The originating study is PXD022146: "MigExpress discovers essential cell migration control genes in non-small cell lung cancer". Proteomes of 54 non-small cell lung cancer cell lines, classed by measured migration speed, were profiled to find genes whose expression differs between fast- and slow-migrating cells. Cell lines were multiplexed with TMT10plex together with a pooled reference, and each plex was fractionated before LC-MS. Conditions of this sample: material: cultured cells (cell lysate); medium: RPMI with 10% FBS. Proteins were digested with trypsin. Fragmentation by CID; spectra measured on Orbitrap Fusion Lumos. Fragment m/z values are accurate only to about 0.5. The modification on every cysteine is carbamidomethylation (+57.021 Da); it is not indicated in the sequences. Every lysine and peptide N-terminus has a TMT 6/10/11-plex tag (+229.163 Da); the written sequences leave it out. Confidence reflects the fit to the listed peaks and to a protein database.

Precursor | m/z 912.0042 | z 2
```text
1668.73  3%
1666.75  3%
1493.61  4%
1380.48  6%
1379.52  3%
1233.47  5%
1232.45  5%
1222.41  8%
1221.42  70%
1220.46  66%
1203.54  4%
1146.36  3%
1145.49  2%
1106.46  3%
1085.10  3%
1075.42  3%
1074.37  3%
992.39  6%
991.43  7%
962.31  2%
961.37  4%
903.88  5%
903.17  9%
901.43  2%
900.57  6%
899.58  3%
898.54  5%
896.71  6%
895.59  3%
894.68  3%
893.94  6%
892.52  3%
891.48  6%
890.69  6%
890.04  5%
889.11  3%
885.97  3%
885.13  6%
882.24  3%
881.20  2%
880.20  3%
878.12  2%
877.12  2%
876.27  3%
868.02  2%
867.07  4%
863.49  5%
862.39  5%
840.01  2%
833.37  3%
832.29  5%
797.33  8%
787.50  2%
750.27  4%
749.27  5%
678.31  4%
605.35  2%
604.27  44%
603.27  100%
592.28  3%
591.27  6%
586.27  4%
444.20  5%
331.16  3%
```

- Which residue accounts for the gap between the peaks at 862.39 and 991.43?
  The interval measures 129.04 and matches glutamate (E), residue mass 129.04.

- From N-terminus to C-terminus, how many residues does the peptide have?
  The peptide is 14 residues long.

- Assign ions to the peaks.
  603.27: y5
832.29: y7
961.37: y8
1074.37: y9
1145.49: y10
1232.45: y11
1379.52: y12
331.16: b1
444.20: b2
591.27: b3
678.31: b4
749.27: b5
862.39: b6
991.43: b7
1220.46: b9
586.27: y5-NH3
1203.54: b9-NH3
903.17: precursor-H2O²⁺
592.28: b3 M+1
604.27: y5 M+1
833.37: y7 M+1
962.31: y8 M+1

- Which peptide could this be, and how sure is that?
  1. TIFSALENDPLFAR [0.99]

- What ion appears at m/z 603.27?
  The signal at m/z 603.27 corresponds to y5, namely the last 5 residues (PLFAR), charge 1+.

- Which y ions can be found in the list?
  y5, y7, y8, y9, y10, y11 and y12.

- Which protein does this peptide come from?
  Peroxisomal acyl-coenzyme A oxidase 3 (ACOX3, O15254), residues 50 to 63.

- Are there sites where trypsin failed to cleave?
  The peptide contains none.